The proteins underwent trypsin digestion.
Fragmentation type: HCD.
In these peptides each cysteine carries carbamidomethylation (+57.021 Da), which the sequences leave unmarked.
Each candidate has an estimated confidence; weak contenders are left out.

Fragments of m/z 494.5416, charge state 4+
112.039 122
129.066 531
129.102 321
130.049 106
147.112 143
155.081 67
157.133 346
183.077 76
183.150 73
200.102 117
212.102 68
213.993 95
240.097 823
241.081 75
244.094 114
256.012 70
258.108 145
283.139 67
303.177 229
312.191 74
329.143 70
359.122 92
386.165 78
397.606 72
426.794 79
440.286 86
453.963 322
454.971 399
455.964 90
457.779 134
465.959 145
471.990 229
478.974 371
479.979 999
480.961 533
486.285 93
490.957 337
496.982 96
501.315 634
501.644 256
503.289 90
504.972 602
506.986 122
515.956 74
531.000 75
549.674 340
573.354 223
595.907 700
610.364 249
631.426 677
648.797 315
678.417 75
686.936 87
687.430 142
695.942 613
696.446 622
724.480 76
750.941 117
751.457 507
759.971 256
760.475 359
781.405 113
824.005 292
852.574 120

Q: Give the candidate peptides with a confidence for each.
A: (+42.01)-SQAGAQEAPIKKKRPPVK (0.99)

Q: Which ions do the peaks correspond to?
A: 129.10 y1-H2O, 130.05 b1, 147.11 y1, 200.10 internal AGA, 240.10 b2-H2O, 241.08 b2-NH3, 258.11 b2, 329.14 b3, 386.17 b4, 397.61 y10+++, 426.79 y7++, 440.29 y4, 506.99 y13+++, 549.67 y15+++, 573.35 y16+++, 595.91 y10++, 631.43 y11++, 686.94 y12-H2O++, 687.43 y12-NH3++, 695.94 y12++, 696.45 y12++ isotope, 724.48 y6, 751.46 y13-NH3++, 759.97 y13++, 760.48 y13++ isotope, 824.01 y15++, 852.57 y7

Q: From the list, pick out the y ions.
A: y1, y4, y6, y7, y10, y11, y12, y13, y15 and y16.

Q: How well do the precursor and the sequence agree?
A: The m/z calculates to 494.5416, so the error is -0.1 ppm.

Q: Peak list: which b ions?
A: b1, b2, b3 and b4.